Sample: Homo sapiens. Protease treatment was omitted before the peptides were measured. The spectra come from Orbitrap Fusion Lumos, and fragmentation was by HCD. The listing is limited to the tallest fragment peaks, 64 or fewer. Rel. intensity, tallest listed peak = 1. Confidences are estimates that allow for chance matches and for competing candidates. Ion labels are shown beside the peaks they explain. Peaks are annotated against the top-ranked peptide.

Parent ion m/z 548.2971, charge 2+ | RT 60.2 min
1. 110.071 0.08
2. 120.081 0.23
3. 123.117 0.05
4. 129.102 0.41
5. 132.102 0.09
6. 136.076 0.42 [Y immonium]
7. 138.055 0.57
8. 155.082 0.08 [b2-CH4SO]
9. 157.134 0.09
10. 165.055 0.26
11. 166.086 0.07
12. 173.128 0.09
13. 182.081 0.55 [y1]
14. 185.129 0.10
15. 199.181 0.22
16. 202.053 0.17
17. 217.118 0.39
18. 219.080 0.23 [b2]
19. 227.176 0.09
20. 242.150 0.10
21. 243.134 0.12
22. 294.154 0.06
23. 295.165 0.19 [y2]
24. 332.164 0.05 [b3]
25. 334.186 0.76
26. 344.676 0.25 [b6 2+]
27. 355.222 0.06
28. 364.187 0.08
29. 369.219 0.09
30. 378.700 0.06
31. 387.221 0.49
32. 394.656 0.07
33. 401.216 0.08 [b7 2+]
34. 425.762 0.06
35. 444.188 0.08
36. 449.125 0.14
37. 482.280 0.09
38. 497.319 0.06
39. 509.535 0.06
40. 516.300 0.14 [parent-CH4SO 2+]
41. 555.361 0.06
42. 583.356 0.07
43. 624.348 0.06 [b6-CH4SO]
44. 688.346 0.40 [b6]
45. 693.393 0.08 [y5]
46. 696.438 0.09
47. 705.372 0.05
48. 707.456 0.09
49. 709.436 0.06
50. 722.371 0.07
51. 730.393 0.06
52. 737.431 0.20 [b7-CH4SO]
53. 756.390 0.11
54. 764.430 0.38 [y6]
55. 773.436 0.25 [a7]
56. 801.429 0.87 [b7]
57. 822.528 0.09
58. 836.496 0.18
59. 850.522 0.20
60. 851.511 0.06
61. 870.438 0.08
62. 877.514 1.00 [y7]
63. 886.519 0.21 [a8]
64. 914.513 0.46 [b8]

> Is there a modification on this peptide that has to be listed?
Yes; oxidation on M2.

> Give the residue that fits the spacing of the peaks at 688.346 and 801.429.
Observed difference: 113.083. Matching residue: leucine or isoleucine (L/I). Residue mass: 113.084.

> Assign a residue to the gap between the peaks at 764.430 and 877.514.
Gap of 113.084 observed, consistent with residue mass 113.084 for leucine or isoleucine (L/I).

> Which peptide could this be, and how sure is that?
AM[Oxidation]IARELLY [firm]

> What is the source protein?
Double-stranded RNA-binding protein Staufen homolog 1 (STAU1, O95793), residues 453 to 461.

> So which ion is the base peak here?
That's y7 at m/z 877.514, in other words the last 7 residues (IARELLY), charge 1+.

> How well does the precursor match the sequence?
By calculation the m/z is 548.2970, which means an error of +0.2 ppm.